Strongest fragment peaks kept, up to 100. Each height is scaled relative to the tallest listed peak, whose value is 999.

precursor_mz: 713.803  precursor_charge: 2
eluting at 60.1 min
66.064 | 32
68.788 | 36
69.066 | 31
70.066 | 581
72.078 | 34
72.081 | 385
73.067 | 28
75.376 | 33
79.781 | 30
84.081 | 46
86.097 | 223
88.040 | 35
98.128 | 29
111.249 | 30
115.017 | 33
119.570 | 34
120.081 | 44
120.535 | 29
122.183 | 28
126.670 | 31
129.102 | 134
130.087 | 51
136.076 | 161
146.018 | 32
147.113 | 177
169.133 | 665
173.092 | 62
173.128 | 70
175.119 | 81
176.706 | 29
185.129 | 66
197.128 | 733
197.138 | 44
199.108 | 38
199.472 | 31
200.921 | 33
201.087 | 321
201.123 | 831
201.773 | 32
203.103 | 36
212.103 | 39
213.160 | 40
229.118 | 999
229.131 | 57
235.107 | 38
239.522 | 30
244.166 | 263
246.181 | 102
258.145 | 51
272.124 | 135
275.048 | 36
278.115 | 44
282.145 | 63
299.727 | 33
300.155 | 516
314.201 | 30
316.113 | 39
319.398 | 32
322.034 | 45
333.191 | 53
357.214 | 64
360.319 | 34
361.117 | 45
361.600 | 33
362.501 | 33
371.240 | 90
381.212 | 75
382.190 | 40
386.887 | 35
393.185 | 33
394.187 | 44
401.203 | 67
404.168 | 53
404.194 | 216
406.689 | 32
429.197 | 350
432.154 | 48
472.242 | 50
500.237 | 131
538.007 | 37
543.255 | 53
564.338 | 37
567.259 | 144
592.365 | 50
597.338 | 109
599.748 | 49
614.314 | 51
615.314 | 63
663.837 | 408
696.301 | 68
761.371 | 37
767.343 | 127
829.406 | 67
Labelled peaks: 70.066: immonium P | 84.081: immonium K-NH3 | 86.097: immonium L/I | 88.040: a1 | 129.102: y1-H2O | 130.087: y1-NH3 | 136.076: immonium Y | 147.113: y1 | 173.092: int AE-CO | 185.129: int LA | 201.087: int AE | 201.123: a2 | 229.118: b2 | 244.166: y2 | 272.124: int AEA | 282.145: b3-H2O | 300.155: b3 | 361.117: int EAC[Carbamidomethyl] | 401.203: a4 | 404.194: y3 | 429.197: b4 | 432.154: int AEAC[Carbamidomethyl] | 472.242: a5 | 500.237: b5 | 567.259: y4 | 599.748: y10++ | 696.301: y5 | 767.343: y6
Possible peptides:
* DLAEAC[Carbamidomethyl]AEYC[Carbamidomethyl]PK: confident, 99%
Modifications: carbamidomethylation on C6 and carbamidomethylation on C10 | Chemical formula: C59H91N15O22S2 | Calculated monoisotopic mass: 1425.5905 Da | Backbone bonds with an ion: 10 of 11 | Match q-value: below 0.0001 | Precursor neutral mass: 1425.591 Da | Residues whose order the peaks leave open: D1-L2

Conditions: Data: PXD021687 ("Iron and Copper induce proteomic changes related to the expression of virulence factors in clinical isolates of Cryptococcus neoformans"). The sample comes from Cryptococcus neoformans VNI. Recorded for this sample: strain: clinical isolate 2807 (VNI); material: cytoplasmic protein extract of yeast cells; medium: minimal medium. The protease here was trypsin. Analysis was carried out on Q Exactive HF.